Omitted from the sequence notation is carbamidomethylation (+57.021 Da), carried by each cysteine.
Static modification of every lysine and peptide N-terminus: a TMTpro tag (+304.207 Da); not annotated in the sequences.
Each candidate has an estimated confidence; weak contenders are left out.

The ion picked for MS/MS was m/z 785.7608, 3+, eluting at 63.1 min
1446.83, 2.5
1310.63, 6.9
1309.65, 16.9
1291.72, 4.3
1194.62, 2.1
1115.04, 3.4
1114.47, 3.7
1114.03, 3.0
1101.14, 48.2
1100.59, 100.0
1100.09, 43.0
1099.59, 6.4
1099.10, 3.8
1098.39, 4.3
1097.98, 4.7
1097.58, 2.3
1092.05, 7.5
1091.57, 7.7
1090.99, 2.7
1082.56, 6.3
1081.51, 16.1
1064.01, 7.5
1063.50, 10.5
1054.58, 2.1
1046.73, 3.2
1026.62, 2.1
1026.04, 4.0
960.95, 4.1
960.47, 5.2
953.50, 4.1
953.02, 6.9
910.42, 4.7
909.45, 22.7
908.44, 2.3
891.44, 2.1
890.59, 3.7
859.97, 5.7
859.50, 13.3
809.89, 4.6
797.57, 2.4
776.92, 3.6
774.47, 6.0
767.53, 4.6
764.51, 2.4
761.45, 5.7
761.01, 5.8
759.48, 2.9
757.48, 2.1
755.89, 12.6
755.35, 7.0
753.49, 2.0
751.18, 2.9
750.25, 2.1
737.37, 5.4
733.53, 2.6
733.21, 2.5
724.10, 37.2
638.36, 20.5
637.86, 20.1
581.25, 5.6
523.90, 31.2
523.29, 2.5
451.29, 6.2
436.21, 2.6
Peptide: MSDVGDGDIDYKK [confident]
Mods: only the fixed ones
Elemental formula: C84[13C]21H170N18[15N]6O33S
Calculated monoisotopic mass: 2354.2609 Da
Mass error: -0.2 ppm
Intensity explained: 41%
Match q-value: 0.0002
Protein match: Xylose isomerase-like TIM barrel domain-containing protein (KY5_6940, A0A291QK58)
Position in protein: 293-305
Neutral mass: 2354.261 Da
Order not fixed by the main ion series: G5-D6, G7-D8, Y11-K12
Peak labels: {"451.29": "y1", "1046.73": "y3", "523.90": "y3 2+", "637.86": "y5 2+", "1446.83": "y7", "724.10": "y7 2+", "809.89": "y9 2+", "859.50": "y10 2+", "960.47": "y12 2+", "436.21": "b1", "523.29": "b2", "638.36": "b3", "737.37": "b4", "909.45": "b6", "1081.51": "b8", "1194.62": "b9", "1309.65": "b10", "953.02": "b12 2+", "1063.50": "b8-H2O", "910.42": "b6 M+1", "1082.56": "b8 M+1", "1310.63": "b10 M+1"}

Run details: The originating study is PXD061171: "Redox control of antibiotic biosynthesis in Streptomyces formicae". The material is from Streptomyces formicae. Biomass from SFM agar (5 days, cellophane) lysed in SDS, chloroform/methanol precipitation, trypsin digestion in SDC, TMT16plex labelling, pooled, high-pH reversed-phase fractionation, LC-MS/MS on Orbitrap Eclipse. Sample conditions: material: whole-cell biomass; medium: SFM agar; time: 5 days growth. Proteins were digested with trypsin. Acquisition: CID on Orbitrap Eclipse. Fragment m/z values are accurate only to about 0.5.